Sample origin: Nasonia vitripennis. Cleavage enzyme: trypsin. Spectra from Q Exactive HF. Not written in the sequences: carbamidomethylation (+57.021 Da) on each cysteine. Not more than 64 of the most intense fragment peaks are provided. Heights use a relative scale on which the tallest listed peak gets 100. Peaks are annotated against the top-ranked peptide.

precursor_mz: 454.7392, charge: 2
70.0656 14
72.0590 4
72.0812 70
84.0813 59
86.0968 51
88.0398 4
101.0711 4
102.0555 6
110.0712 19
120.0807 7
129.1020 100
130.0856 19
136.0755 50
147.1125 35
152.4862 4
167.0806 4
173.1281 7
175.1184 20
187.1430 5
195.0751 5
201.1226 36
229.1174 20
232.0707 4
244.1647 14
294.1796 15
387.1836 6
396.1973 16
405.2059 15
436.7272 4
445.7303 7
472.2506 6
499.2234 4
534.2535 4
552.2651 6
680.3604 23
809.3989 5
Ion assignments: {"y1-H2O+": 129.1020, "immonium V": 72.0812, "immonium K-NH3": 84.0813, "a2+": 201.1226, "y1+": 147.1125, "y5+": 680.3604, "b2+": 229.1174, "y1-NH3+": 130.0856, "y6-H2O++": 396.1973, "y2+": 294.1796, "y6++": 405.2059, "immonium F": 120.0807, "prec-H2O++": 445.7303, "y4+": 552.2651, "int. EKE": 387.1836, "immonium E": 102.0555, "y6+": 809.3989, "y4-H2O+": 534.2535}
Call: VEKEEFK, almost certain
Mods: none; Theoretical neutral mass: 907.4651 Da; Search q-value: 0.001; Organism: Nasonia vitripennis; Observed mass: 907.464 Da